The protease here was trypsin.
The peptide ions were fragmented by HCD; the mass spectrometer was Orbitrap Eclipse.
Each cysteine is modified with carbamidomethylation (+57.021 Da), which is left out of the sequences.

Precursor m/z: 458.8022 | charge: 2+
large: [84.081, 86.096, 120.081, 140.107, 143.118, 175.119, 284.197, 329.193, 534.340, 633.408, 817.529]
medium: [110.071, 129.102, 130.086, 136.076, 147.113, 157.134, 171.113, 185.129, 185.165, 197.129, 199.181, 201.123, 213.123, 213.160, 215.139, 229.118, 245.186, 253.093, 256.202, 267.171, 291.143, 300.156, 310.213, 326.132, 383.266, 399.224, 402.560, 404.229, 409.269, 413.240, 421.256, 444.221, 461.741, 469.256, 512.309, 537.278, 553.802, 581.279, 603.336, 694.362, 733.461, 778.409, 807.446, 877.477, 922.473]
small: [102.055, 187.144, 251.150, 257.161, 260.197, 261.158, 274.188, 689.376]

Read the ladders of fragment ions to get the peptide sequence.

For precursor m/z 458.8022 and charge 2+: neutral mass 915.590 Da.

Starting from water plus a proton (19.018), the y series reads from the C-terminus:
y1 175.119: +156.101 = R
y2 274.188: +99.069 = V
y3 421.256: +147.068 = F
y4 534.340: +113.084 = L/I
y5 633.408: +99.068 = V
y(n) 817.529: +184.121 = a gap that may be A + L/I (this step gives no order)
From the final y ion to the whole peptide (MH+): 99.07 = V

b series (read from the N-terminus; start 1.007, a proton):
b(n) 284.197: +283.190 = an unresolved gap
b(n) 383.266: +99.069 = V

Combined: V[184.121]VLFVR. These steps give only the mass of each gap. Read L as L or I.

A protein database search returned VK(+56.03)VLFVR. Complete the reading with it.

184.121 Da is K(+56.03), whose residues add up to 184.121.
Whole peptide: calculated 915.591 Da, measured 915.590.

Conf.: high, 90%
Fragment matches: {"175.119": "y1 +R", "274.188": "y2 +V", "421.256": "y3 +F", "534.340": "y4 +L", "633.408": "y5 +V", "817.529": "y6 +K(+56.03)", "409.269": "y6^2", "284.197": "b2 +VK(+56.03)", "383.266": "b3 +V", "257.161": "y2-NH3", "404.229": "y3-NH3", "267.171": "b2-NH3", "256.202": "a2", "86.096": "L/I immonium", "120.081": "F immonium"}